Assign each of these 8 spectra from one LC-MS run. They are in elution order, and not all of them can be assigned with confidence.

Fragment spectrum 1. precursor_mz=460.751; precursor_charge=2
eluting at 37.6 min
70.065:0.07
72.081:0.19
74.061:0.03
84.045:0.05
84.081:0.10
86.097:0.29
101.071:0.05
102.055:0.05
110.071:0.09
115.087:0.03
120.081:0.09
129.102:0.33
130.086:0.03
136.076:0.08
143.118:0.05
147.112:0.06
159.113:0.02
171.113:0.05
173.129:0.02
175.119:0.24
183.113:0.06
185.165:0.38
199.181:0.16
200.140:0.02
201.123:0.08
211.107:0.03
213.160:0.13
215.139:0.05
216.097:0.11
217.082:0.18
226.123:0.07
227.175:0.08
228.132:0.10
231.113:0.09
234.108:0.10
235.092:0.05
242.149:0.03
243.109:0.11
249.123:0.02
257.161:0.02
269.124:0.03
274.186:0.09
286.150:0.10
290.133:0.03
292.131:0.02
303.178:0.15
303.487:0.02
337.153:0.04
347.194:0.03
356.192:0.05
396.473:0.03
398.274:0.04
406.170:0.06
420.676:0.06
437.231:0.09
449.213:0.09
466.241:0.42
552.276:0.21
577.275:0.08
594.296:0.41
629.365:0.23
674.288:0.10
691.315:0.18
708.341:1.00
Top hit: VLNQYQR
Match confidence: near certain, 99%
Monoisotopic mass: 919.4876 Da; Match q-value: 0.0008
Peak identities:
70.065:0.07 ?
72.081:0.19 immonium V
74.061:0.03 ?
84.045:0.05 immonium Q-NH3
84.081:0.10 ?
86.097:0.29 immonium L/I
101.071:0.05 immonium Q
102.055:0.05 ?
110.071:0.09 ?
115.087:0.03 ?
120.081:0.09 ?
129.102:0.33 ?
130.086:0.03 ?
136.076:0.08 immonium Y
143.118:0.05 ?
147.112:0.06 ?
159.113:0.02 ?
171.113:0.05 ?
173.129:0.02 ?
175.119:0.24 y1
183.113:0.06 ?
185.165:0.38 a2
199.181:0.16 ?
200.140:0.02 int LN-CO
201.123:0.08 ?
211.107:0.03 ?
213.160:0.13 b2
215.139:0.05 ?
216.097:0.11 ?
217.082:0.18 ?
226.123:0.07 ?
227.175:0.08 ?
228.132:0.10 int LN
231.113:0.09 ?
234.108:0.10 ?
235.092:0.05 ?
242.149:0.03 ?
243.109:0.11 int NQ
249.123:0.02 ?
257.161:0.02 ?
269.124:0.03 ?
274.186:0.09 ?
286.150:0.10 y2-NH3
290.133:0.03 ?
292.131:0.02 int QY
303.178:0.15 y2
303.487:0.02 ?
337.153:0.04 ?
347.194:0.03 ?
356.192:0.05 int LNQ
396.473:0.03 ?
398.274:0.04 ?
406.170:0.06 int NQY
420.676:0.06 ?
437.231:0.09 ?
449.213:0.09 y3-NH3
466.241:0.42 y3
552.276:0.21 ?
577.275:0.08 y4-NH3
594.296:0.41 y4
629.365:0.23 ?
674.288:0.10 ?
691.315:0.18 y5-NH3
708.341:1.00 y5

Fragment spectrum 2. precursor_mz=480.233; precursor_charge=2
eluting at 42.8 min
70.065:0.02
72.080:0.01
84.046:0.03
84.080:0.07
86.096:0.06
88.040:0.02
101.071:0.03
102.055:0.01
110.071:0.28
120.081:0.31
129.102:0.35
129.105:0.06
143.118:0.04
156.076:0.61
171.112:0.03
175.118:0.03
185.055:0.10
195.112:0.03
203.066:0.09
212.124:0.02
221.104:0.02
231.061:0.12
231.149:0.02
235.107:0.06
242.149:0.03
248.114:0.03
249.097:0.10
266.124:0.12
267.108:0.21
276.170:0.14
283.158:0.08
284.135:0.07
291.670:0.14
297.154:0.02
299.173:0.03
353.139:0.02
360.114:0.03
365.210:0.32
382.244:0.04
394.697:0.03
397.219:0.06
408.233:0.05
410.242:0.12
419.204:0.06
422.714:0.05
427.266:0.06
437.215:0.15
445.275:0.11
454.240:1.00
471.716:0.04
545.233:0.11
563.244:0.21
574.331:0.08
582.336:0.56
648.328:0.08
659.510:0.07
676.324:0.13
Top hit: DDFKGLQH
Match confidence: near certain, 99%
Monoisotopic mass: 958.4508 Da; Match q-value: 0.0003
Peak identities:
70.065:0.02 ?
72.080:0.01 ?
84.046:0.03 ?
84.080:0.07 immonium K-NH3
86.096:0.06 immonium L/I
88.040:0.02 a1
101.071:0.03 immonium Q
102.055:0.01 ?
110.071:0.28 immonium H
120.081:0.31 immonium F
129.102:0.35 ?
129.105:0.06 ?
143.118:0.04 int GL-CO
156.076:0.61 y1
171.112:0.03 int GL
175.118:0.03 ?
185.055:0.10 ?
195.112:0.03 ?
203.066:0.09 a2
212.124:0.02 ?
221.104:0.02 ?
231.061:0.12 b2
231.149:0.02 ?
235.107:0.06 ?
242.149:0.03 int LQ
248.114:0.03 ?
249.097:0.10 ?
266.124:0.12 y2-H2O
267.108:0.21 y2-NH3
276.170:0.14 int FK
283.158:0.08 y5-NH3++
284.135:0.07 y2
291.670:0.14 y5++
297.154:0.02 ?
299.173:0.03 int GLQ
353.139:0.02 ?
360.114:0.03 b3-H2O
365.210:0.32 y6++
382.244:0.04 ?
394.697:0.03 ?
397.219:0.06 y3
408.233:0.05 ?
410.242:0.12 ?
419.204:0.06 ?
422.714:0.05 y7++
427.266:0.06 int KGLQ
437.215:0.15 y4-NH3
445.275:0.11 ?
454.240:1.00 y4
471.716:0.04 precursor-NH3++
545.233:0.11 b5-H2O
563.244:0.21 b5
574.331:0.08 ?
582.336:0.56 y5
648.328:0.08 ?
659.510:0.07 ?
676.324:0.13 b6

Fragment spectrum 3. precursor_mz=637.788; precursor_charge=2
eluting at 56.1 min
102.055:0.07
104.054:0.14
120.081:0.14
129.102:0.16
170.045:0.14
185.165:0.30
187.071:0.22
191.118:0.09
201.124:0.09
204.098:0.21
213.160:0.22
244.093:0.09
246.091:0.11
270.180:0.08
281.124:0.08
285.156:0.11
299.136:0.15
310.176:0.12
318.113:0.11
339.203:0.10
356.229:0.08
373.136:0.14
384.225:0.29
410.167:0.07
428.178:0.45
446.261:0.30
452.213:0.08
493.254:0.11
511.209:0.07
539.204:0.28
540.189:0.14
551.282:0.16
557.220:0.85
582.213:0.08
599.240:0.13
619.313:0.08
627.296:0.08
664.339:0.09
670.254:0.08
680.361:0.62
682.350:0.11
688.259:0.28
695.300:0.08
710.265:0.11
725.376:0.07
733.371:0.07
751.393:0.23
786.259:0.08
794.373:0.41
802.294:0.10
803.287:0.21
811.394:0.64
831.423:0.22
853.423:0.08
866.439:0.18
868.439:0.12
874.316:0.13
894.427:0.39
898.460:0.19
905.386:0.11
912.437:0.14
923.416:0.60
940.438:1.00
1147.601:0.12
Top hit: VLGNPSNEEMNA
Match confidence: near certain, 99%
Monoisotopic mass: 1273.5609 Da; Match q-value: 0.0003
Peak identities:
102.055:0.07 immonium E
104.054:0.14 immonium M
120.081:0.14 ?
129.102:0.16 ?
170.045:0.14 ?
185.165:0.30 a2
187.071:0.22 y2-NH3
191.118:0.09 ?
201.124:0.09 ?
204.098:0.21 y2
213.160:0.22 b2
244.093:0.09 ?
246.091:0.11 ?
270.180:0.08 b3
281.124:0.08 int NPS-H2O
285.156:0.11 int LGN
299.136:0.15 int NPS
310.176:0.12 ?
318.113:0.11 y3-NH3
339.203:0.10 ?
356.229:0.08 a4
373.136:0.14 int NEE
384.225:0.29 b4
410.167:0.07 ?
428.178:0.45 int PSNE
446.261:0.30 ?
452.213:0.08 ?
493.254:0.11 ?
511.209:0.07 ?
539.204:0.28 ?
540.189:0.14 ?
551.282:0.16 b6-NH3
557.220:0.85 int PSNEE
582.213:0.08 ?
599.240:0.13 ?
619.313:0.08 ?
627.296:0.08 ?
664.339:0.09 b7-H2O
670.254:0.08 ?
680.361:0.62 ?
682.350:0.11 b7
688.259:0.28 int PSNEEM
695.300:0.08 ?
710.265:0.11 ?
725.376:0.07 ?
733.371:0.07 ?
751.393:0.23 ?
786.259:0.08 ?
794.373:0.41 b8-NH3
802.294:0.10 ?
803.287:0.21 ?
811.394:0.64 b8
831.423:0.22 ?
853.423:0.08 ?
866.439:0.18 ?
868.439:0.12 ?
874.316:0.13 ?
894.427:0.39 ?
898.460:0.19 ?
905.386:0.11 ?
912.437:0.14 a9
923.416:0.60 b9-NH3
940.438:1.00 b9
1147.601:0.12 ?

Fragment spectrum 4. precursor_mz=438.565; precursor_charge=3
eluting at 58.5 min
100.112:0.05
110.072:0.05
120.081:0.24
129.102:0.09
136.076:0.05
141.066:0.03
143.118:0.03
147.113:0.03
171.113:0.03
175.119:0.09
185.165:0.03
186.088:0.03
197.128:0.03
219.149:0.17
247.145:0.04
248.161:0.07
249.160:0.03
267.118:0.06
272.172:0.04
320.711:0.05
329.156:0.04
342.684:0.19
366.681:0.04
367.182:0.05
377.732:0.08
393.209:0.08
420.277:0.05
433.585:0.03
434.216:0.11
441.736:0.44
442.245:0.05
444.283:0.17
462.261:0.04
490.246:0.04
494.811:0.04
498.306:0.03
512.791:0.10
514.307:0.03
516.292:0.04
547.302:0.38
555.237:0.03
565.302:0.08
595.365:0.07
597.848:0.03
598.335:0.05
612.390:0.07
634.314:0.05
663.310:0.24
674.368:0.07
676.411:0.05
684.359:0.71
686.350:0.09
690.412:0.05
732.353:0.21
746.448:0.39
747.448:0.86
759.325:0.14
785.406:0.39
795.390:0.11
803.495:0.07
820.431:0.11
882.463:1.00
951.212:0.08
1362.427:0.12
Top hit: FVANPTHLQMR
Match confidence: near certain, 99%
Monoisotopic mass: 1312.6710 Da; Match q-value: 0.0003
Peak identities:
100.112:0.05 ?
110.072:0.05 immonium H
120.081:0.24 immonium F
129.102:0.09 ?
136.076:0.05 ?
141.066:0.03 ?
143.118:0.03 int VA-CO
147.113:0.03 ?
171.113:0.03 int VA
175.119:0.09 y1
185.165:0.03 ?
186.088:0.03 int AN
197.128:0.03 ?
219.149:0.17 a2
247.145:0.04 b2
248.161:0.07 ?
249.160:0.03 ?
267.118:0.06 ?
272.172:0.04 ?
320.711:0.05 ?
329.156:0.04 ?
342.684:0.19 y5++
366.681:0.04 ?
367.182:0.05 ?
377.732:0.08 ?
393.209:0.08 y6++
420.277:0.05 ?
433.585:0.03 ?
434.216:0.11 y3
441.736:0.44 y7++
442.245:0.05 ?
444.283:0.17 ?
462.261:0.04 ?
490.246:0.04 y8-NH3++
494.811:0.04 ?
498.306:0.03 ?
512.791:0.10 ?
514.307:0.03 ?
516.292:0.04 ?
547.302:0.38 y4
555.237:0.03 ?
565.302:0.08 ?
595.365:0.07 ?
597.848:0.03 ?
598.335:0.05 ?
612.390:0.07 ?
634.314:0.05 ?
663.310:0.24 ?
674.368:0.07 ?
676.411:0.05 ?
684.359:0.71 y5
686.350:0.09 ?
690.412:0.05 ?
732.353:0.21 ?
746.448:0.39 ?
747.448:0.86 ?
759.325:0.14 ?
785.406:0.39 y6
795.390:0.11 ?
803.495:0.07 ?
820.431:0.11 ?
882.463:1.00 y7
951.212:0.08 ?
1362.427:0.12 ?

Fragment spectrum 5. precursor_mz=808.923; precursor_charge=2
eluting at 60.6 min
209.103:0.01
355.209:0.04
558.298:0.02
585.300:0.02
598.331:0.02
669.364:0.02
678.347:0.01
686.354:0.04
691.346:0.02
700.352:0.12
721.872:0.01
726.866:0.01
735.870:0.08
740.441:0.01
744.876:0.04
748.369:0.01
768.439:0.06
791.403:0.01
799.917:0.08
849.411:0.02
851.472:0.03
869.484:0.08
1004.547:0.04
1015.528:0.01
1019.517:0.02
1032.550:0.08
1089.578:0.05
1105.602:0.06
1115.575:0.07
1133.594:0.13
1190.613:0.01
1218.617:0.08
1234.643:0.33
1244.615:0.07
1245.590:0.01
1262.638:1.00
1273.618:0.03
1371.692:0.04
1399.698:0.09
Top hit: NVIRDAVTYTEHAK
Match confidence: near certain, 99%
Monoisotopic mass: 1615.8318 Da; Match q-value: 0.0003
Peak identities:
209.103:0.01 int HA
355.209:0.04 y3
558.298:0.02 b10-H2O++
585.300:0.02 y5
598.331:0.02 b5
669.364:0.02 b6
678.347:0.01 ?
686.354:0.04 ?
691.346:0.02 b12-H2O++
700.352:0.12 b12++
721.872:0.01 ?
726.866:0.01 b13-H2O++
735.870:0.08 b13++
740.441:0.01 a7
744.876:0.04 ?
748.369:0.01 y6
768.439:0.06 b7
791.403:0.01 ?
799.917:0.08 precursor-H2O++
849.411:0.02 y7
851.472:0.03 b8-H2O
869.484:0.08 b8
1004.547:0.04 a9
1015.528:0.01 b9-NH3
1019.517:0.02 y9
1032.550:0.08 b9
1089.578:0.05 ?
1105.602:0.06 a10
1115.575:0.07 b10-H2O
1133.594:0.13 b10
1190.613:0.01 ?
1218.617:0.08 ?
1234.643:0.33 a11
1244.615:0.07 ?
1245.590:0.01 ?
1262.638:1.00 b11
1273.618:0.03 y11-NH3
1371.692:0.04 ?
1399.698:0.09 b12

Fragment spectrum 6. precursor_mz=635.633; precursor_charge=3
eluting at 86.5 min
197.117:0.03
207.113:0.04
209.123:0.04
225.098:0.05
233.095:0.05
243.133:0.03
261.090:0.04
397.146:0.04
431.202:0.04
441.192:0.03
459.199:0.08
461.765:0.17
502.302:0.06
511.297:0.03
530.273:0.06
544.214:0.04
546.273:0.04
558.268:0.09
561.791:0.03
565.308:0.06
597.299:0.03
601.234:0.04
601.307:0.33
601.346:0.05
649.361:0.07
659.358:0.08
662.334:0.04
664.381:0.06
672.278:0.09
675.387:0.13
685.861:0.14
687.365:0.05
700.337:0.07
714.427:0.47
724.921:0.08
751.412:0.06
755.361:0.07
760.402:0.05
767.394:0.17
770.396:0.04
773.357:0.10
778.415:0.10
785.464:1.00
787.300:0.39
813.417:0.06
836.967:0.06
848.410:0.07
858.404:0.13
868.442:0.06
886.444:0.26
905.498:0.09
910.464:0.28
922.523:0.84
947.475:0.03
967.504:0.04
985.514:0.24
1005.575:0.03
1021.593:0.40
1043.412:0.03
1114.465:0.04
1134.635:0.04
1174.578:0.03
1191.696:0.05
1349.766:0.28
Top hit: HSGDFGADAQGAMSKALEL
Match confidence: toss-up, 60%
Peak identities:
197.117:0.03 ?
207.113:0.04 ?
209.123:0.04 ?
225.098:0.05 b2
233.095:0.05 ?
243.133:0.03 y2-H2O
261.090:0.04 ?
397.146:0.04 b4
431.202:0.04 ?
441.192:0.03 ?
459.199:0.08 ?
461.765:0.17 ?
502.302:0.06 ?
511.297:0.03 ?
530.273:0.06 ?
544.214:0.04 b5
546.273:0.04 ?
558.268:0.09 ?
561.791:0.03 ?
565.308:0.06 ?
597.299:0.03 ?
601.234:0.04 b6
601.307:0.33 ?
601.346:0.05 ?
649.361:0.07 ?
659.358:0.08 ?
662.334:0.04 ?
664.381:0.06 ?
672.278:0.09 b7
675.387:0.13 ?
685.861:0.14 ?
687.365:0.05 ?
700.337:0.07 ?
714.427:0.47 ?
724.921:0.08 ?
751.412:0.06 ?
755.361:0.07 ?
760.402:0.05 ?
767.394:0.17 ?
770.396:0.04 ?
773.357:0.10 ?
778.415:0.10 ?
785.464:1.00 ?
787.300:0.39 b8
813.417:0.06 ?
836.967:0.06 ?
848.410:0.07 ?
858.404:0.13 ?
868.442:0.06 ?
886.444:0.26 ?
905.498:0.09 ?
910.464:0.28 ?
922.523:0.84 ?
947.475:0.03 ?
967.504:0.04 ?
985.514:0.24 ?
1005.575:0.03 ?
1021.593:0.40 ?
1043.412:0.03 b11
1114.465:0.04 b12
1134.635:0.04 ?
1174.578:0.03 ?
1191.696:0.05 ?
1349.766:0.28 ?

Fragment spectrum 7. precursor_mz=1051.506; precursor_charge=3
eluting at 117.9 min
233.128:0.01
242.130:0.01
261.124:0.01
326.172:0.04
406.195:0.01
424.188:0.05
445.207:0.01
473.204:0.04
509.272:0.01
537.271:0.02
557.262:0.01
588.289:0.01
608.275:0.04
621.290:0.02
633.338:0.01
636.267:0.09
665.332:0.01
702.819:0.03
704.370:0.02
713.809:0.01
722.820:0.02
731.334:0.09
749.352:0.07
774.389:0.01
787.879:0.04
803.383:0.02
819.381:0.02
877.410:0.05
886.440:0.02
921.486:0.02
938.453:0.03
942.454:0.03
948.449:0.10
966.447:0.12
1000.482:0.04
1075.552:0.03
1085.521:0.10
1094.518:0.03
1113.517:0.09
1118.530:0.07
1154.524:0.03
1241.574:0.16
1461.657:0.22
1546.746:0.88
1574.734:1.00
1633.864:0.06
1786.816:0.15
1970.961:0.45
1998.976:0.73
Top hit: NRPGYGTGYFQYGLPDLVPDPYYIQAST
Match confidence: very likely, 90%
Monoisotopic mass: 3151.4927 Da; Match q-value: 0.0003
Peak identities:
233.128:0.01 int PY-CO
242.130:0.01 ?
261.124:0.01 int PY
326.172:0.04 int LPD
406.195:0.01 y4
424.188:0.05 int PYY
445.207:0.01 ?
473.204:0.04 int PDPY
509.272:0.01 ?
537.271:0.02 int PYYI
557.262:0.01 b10++
588.289:0.01 b5
608.275:0.04 ?
621.290:0.02 b11++
633.338:0.01 ?
636.267:0.09 int PDPYY
665.332:0.01 int PYYIQ
702.819:0.03 b12++
704.370:0.02 ?
713.809:0.01 ?
722.820:0.02 b13-NH3++
731.334:0.09 b13++
749.352:0.07 int PDPYYI
774.389:0.01 ?
787.879:0.04 b14++
803.383:0.02 b8
819.381:0.02 ?
877.410:0.05 ?
886.440:0.02 ?
921.486:0.02 ?
938.453:0.03 a9
942.454:0.03 y8
948.449:0.10 ?
966.447:0.12 b9
1000.482:0.04 ?
1075.552:0.03 ?
1085.521:0.10 a10
1094.518:0.03 ?
1113.517:0.09 b10
1118.530:0.07 ?
1154.524:0.03 y10
1241.574:0.16 b11
1461.657:0.22 b13
1546.746:0.88 a14
1574.734:1.00 b14
1633.864:0.06 ?
1786.816:0.15 b16
1970.961:0.45 ?
1998.976:0.73 b18

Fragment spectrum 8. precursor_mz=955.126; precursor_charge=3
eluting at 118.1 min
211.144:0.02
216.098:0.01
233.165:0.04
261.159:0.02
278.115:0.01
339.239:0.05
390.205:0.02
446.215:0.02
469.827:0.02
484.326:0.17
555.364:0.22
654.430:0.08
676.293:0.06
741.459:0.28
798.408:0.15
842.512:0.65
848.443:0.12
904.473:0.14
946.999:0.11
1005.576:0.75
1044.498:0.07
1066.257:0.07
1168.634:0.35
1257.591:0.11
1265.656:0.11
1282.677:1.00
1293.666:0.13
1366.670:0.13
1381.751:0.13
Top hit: FIEMNTEEAANTMVNYYTSVAPVLR
Match confidence: very likely, 90%
Monoisotopic mass: 2862.3568 Da; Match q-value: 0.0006
Peak identities:
211.144:0.02 ?
216.098:0.01 int NT
233.165:0.04 a2
261.159:0.02 b2
278.115:0.01 int NY
339.239:0.05 ?
390.205:0.02 b3
446.215:0.02 ?
469.827:0.02 ?
484.326:0.17 y4
555.364:0.22 y5
654.430:0.08 y6
676.293:0.06 ?
741.459:0.28 y7
798.408:0.15 y14-H2O++
842.512:0.65 y8
848.443:0.12 ?
904.473:0.14 ?
946.999:0.11 ?
1005.576:0.75 y9
1044.498:0.07 ?
1066.257:0.07 ?
1168.634:0.35 y10
1257.591:0.11 ?
1265.656:0.11 y11-NH3
1282.677:1.00 y11
1293.666:0.13 ?
1366.670:0.13 ?
1381.751:0.13 y12

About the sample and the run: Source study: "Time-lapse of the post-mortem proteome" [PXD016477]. The specimen is from Mus musculus. The sample: strain: CBB6F1; material: mandible (dentary); genotype: wild type; treatment: post-mortem at 21 °C; time: 24 h post-mortem. Proteins were digested with trypsin. The experiment used Q Exactive as its mass spectrometer.